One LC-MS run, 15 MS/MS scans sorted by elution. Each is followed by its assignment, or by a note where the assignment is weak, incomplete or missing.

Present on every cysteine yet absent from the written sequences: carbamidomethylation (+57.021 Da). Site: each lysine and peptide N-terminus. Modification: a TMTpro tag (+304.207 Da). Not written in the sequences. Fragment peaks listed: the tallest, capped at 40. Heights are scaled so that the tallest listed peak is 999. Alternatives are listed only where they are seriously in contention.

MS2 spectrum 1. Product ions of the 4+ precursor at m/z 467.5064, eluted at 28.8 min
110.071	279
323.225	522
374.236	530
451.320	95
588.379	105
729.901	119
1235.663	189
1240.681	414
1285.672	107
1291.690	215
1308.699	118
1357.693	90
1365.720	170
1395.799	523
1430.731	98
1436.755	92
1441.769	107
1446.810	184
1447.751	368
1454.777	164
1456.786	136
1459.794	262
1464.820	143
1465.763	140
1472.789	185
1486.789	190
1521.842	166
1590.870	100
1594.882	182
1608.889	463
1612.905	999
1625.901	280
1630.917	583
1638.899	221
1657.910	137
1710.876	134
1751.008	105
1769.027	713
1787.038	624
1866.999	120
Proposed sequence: unidentified
Neutral mass: 1865.996 Da

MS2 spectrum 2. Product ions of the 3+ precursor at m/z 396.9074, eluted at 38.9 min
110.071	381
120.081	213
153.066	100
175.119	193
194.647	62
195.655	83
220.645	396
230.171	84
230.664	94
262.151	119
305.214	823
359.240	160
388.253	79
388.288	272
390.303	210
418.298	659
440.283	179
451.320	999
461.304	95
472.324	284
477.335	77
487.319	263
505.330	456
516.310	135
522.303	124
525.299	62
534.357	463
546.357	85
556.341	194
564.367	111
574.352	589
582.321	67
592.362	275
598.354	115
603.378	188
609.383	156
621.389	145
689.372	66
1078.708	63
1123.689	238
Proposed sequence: unidentified
Neutral mass: 1187.700 Da

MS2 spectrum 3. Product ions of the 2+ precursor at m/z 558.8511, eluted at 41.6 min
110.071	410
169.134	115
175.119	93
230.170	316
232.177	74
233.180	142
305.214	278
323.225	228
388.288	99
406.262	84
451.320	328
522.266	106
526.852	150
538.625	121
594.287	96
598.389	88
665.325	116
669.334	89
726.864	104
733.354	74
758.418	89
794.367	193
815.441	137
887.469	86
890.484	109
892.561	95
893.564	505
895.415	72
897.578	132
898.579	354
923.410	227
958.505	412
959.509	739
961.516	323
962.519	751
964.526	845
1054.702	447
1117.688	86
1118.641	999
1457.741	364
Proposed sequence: unidentified
Neutral mass: 1115.688 Da

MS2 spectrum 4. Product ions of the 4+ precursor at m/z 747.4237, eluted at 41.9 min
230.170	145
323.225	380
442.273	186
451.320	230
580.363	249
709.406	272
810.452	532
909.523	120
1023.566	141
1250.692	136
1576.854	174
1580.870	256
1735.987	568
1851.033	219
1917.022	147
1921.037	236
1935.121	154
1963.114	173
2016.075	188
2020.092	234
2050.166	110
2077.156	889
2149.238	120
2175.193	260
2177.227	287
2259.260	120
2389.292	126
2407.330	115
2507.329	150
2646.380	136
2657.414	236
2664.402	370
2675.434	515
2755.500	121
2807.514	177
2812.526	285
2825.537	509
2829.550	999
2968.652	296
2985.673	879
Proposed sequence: unassigned
Neutral mass: 2985.666 Da

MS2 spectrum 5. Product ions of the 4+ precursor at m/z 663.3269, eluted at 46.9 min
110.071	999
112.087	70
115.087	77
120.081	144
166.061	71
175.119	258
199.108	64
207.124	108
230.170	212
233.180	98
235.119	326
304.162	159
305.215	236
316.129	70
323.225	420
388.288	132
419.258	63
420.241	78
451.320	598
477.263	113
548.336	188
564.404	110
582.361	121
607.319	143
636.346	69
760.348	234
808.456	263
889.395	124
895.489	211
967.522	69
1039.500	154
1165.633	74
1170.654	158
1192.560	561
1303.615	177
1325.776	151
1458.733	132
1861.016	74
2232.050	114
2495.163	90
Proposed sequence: unknown
Neutral mass: 2649.278 Da

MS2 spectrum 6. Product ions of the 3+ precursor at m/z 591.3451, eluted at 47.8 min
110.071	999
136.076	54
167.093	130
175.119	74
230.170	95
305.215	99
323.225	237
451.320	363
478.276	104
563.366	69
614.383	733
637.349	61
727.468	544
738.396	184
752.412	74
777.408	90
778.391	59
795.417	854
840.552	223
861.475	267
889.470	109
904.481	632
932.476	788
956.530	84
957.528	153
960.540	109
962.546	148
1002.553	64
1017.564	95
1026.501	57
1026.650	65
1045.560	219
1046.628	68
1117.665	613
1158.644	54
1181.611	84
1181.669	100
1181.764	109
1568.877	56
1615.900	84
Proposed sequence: unassigned
Neutral mass: 1771.013 Da

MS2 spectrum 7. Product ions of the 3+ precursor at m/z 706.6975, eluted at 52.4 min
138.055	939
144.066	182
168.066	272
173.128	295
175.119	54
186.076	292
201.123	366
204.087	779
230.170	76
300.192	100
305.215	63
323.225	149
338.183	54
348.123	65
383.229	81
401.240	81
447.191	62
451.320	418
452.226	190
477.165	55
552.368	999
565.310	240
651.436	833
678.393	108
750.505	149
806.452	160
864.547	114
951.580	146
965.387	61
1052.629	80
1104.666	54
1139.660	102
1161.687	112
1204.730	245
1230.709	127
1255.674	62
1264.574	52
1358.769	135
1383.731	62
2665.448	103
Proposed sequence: unidentified
Neutral mass: 2117.071 Da

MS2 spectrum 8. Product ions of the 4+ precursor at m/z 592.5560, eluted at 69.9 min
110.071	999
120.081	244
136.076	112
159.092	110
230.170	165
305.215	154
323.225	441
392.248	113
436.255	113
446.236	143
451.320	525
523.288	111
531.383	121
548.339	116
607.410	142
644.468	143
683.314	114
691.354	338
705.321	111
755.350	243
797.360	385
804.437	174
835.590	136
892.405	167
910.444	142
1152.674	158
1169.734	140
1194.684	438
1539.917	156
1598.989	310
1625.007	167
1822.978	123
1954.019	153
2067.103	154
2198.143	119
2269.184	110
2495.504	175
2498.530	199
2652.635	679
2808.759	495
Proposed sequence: none found
Neutral mass: 2366.195 Da

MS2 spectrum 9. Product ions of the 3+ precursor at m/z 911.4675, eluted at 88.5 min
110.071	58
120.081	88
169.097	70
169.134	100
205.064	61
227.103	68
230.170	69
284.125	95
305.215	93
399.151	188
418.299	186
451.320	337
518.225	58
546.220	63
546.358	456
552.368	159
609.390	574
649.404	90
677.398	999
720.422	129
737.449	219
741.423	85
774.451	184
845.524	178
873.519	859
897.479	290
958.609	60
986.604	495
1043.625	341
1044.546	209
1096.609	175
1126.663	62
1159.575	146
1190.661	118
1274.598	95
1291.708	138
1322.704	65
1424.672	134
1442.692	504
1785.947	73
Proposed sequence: no peptide assigned
Neutral mass: 2731.381 Da

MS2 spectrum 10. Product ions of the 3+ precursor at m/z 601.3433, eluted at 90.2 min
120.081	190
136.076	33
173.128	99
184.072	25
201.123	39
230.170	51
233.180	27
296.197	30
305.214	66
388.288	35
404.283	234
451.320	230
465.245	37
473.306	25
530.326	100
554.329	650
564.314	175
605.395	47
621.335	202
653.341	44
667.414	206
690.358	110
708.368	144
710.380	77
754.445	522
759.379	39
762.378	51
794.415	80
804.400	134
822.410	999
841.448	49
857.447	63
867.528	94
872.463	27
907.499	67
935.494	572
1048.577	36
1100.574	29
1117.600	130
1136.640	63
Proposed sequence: no confident match
Neutral mass: 1801.008 Da

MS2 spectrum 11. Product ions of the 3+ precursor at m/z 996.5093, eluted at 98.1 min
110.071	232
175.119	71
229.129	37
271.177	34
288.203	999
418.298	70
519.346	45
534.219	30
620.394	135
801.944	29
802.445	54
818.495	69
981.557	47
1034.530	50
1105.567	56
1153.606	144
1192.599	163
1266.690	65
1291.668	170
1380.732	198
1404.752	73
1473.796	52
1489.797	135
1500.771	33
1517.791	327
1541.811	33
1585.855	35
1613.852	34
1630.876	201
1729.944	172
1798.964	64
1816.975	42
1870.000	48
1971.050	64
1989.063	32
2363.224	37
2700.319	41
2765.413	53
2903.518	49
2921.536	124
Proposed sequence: unknown
Neutral mass: 2986.506 Da

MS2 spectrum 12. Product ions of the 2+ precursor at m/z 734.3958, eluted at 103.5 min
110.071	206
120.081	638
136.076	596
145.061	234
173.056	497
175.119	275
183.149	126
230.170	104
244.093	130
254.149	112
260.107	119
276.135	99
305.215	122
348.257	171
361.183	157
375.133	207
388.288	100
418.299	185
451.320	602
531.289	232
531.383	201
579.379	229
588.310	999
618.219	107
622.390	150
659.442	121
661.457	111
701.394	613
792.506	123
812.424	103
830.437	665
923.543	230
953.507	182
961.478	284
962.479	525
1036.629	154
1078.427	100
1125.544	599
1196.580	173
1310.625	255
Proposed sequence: no peptide assigned
Neutral mass: 1466.777 Da

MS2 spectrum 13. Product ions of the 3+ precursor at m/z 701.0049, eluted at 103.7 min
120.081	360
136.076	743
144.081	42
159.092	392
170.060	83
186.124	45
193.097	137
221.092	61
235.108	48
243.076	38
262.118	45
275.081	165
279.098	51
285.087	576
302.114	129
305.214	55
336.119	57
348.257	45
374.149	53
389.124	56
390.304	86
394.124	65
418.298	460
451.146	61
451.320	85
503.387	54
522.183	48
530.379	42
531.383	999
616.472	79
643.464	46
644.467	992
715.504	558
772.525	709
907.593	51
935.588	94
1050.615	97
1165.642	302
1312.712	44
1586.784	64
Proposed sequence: none found
Neutral mass: 2099.993 Da

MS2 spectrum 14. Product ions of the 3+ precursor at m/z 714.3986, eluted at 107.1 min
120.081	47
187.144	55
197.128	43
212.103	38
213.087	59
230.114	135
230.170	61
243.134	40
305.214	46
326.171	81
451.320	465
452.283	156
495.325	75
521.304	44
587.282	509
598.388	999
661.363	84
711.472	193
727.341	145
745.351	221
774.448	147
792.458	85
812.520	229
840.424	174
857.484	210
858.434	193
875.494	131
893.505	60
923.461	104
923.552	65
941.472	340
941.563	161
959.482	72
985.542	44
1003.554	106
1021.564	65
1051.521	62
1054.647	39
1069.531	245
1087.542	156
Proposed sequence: unassigned
Neutral mass: 2140.174 Da

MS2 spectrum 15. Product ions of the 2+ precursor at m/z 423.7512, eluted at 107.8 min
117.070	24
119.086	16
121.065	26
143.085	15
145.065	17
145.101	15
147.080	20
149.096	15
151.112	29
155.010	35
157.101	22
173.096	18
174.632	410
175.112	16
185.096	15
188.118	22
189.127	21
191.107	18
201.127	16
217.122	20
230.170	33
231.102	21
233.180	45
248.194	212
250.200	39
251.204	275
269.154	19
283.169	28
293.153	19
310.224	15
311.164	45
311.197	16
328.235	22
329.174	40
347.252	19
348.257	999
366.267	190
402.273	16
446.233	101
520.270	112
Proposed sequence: none found
Neutral mass: 845.488 Da

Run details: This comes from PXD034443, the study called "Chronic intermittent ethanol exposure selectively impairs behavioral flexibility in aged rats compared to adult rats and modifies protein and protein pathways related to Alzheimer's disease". The biological material was derived from Rattus norvegicus. Sample details: material: hippocampus; time: young adult (8 weeks old at start); tmt mix: ethanol gavage and water gavage rats; fraction: 12. The peptides come from proteins digested with trypsin. The measurements were made on Q Exactive HF.